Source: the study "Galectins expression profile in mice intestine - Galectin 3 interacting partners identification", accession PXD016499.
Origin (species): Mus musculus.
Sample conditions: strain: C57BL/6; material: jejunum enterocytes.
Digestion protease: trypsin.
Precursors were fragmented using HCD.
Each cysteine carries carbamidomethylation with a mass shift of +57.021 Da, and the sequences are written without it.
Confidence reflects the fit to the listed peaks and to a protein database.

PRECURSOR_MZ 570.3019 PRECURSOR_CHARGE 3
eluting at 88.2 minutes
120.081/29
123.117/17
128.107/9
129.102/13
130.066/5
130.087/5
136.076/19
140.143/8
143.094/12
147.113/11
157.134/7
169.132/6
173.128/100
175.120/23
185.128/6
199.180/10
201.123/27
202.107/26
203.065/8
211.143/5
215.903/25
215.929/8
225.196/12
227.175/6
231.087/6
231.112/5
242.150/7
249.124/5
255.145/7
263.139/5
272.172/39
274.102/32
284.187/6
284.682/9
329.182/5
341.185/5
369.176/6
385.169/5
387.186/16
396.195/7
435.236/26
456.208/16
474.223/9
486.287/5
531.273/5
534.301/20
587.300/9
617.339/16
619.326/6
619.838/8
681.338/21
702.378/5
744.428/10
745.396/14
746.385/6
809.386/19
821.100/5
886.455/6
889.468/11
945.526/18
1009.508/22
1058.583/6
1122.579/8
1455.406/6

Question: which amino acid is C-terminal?
Arginine, written R.

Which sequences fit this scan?
SLSDALISLQM(+15.99)VYPR
Conf.: 99%
Close rivals: n/a

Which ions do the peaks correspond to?
Imm-Y (136.08); AL-CO internal (157.13); a2 (173.13); y1 (175.12); AL internal (185.13); LI-CO internal (199.18); b2 (201.12); SD internal (203.07); LI internal (227.18); LQ internal (242.15); y2-NH3 (255.15); VY internal (263.14); y2 (272.17); SDA internal (274.10); SLQ internal (329.18); b4-H2O (385.17); LSDA internal (387.19); y3 (435.24); b5-H2O (456.21); b5 (474.22); y4 (534.30); b6 (587.30); y5-CH4SO (617.34); y5 (681.34); y12-H2O 2+ (702.38); y6-CH4SO (745.40); y13-NH3 2+ (746.39); y6 (809.39); y8 (1009.51); y9 (1122.58)

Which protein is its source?
Nck-associated protein 1 (Nckap1, P28660), residues 202 to 216.